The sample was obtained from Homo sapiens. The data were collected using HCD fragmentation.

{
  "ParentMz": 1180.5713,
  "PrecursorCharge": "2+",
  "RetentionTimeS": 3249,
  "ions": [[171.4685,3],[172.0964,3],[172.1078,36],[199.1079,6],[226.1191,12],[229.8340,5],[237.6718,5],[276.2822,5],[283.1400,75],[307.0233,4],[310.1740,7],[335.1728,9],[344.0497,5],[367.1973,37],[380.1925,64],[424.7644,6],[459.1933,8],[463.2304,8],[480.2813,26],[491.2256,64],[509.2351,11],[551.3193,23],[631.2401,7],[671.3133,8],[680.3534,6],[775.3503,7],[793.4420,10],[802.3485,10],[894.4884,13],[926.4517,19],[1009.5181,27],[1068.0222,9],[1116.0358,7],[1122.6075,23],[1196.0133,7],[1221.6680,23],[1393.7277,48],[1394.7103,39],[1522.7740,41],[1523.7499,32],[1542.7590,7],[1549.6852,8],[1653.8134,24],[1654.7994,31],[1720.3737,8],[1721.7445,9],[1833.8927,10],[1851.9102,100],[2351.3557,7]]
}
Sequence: EPGPQPTMEGDVLDTLEALGYK
Confidence in the match: very high, 99%
Mods: none; Chemical formula: C103H162N24O37S; Calculated monoisotopic mass: 2359.1253 Da; Matched intensity: 73%; Bond coverage: 15 of 21; Measured neutral mass: 2359.128 Da
Peaks accounted for: 199.11 [a2+], 226.12 [int(PQ)], 283.14 [int(GPQ)], 310.17 [y2+], 367.20 [y3+], 380.19 [int(PGPQ)], 459.19 [int(PTME)], 480.28 [y4+], 491.23 [b5-H2O+], 509.24 [b5+], 551.32 [y5+], 631.24 [int(PTMEGD)], 680.35 [y6+], 793.44 [y7+], 894.49 [y8+], 926.45 [y17++], 1009.52 [y9+], 1116.04 [y21++], 1122.61 [y10+], 1221.67 [y11+], 1393.73 [y13+], 1522.77 [y14+], 1549.69 [b15-H2O+], 1653.81 [y15+], 1833.89 [y17-H2O+], 1851.91 [y17+]